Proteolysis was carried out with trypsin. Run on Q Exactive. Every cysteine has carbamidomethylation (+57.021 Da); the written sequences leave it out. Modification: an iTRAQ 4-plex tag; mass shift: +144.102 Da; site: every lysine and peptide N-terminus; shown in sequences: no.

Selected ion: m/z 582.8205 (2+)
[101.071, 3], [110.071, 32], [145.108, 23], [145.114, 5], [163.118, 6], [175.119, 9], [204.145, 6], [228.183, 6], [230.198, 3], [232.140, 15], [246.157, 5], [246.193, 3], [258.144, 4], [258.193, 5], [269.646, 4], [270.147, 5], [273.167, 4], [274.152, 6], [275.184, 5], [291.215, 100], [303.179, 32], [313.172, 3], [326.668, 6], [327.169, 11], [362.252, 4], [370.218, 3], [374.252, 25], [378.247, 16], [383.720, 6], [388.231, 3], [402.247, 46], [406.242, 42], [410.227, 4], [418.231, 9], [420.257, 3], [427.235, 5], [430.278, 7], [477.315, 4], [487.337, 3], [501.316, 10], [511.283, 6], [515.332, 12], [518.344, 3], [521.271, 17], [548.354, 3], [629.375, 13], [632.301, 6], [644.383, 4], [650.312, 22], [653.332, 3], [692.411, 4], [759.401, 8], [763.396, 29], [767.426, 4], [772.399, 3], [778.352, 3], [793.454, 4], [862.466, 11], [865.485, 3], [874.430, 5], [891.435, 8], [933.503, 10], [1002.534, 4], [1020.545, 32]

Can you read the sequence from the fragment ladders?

Taking the precursor at m/z 582.8205 with its charge of 2+, we get a neutral mass of 1163.626 Da.

y ladder from the C-terminus, baseline water + proton = 19.018:
y1 291.215: +272.197 = K(+144.10)
y2 406.242: +115.027 = D
y3 521.271: +115.029 = D
y4 650.312: +129.041 = E
y5 763.396: +113.084 = L/I
y6 862.466: +99.070 = V
y7 933.503: +71.037 = A
Delta (MH+ - last y): 231.13 = S with the terminal +144.10

b series, reading in from the N-terminus, initial value a proton (1.007):
b1 232.140: +231.133 = S with the terminal +144.10
b2 303.179: +71.039 = A
b3 402.247: +99.068 = V
b4 515.332: +113.085 = L/I
b6 759.401: +244.069 = a gap, perhaps D + E, or M(+15.99) + P
b7 874.430: +115.029 = D
Gap from the last b ion to MH+ - H2O: 272.19 = K(+144.10)

Match: SAVLEDDK, calculated mass 1163.628 Da. Telling L from I takes more than these masses.

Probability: 0.99
Identified fragments: 291.215 -> y1 | 406.242 -> y2 | 521.271 -> y3 | 650.312 -> y4 | 763.396 -> y5 | 862.466 -> y6 | 933.503 -> y7 | 232.140 -> b1 | 303.179 -> b2 | 402.247 -> b3 | 515.332 -> b4 | 759.401 -> b6 | 874.430 -> b7 | 388.231 -> y2-18 | 632.301 -> y4-18 | 204.145 -> a1 | 275.184 -> a2 | 374.252 -> a3 | 487.337 -> a4 | 145.108 -> intact tag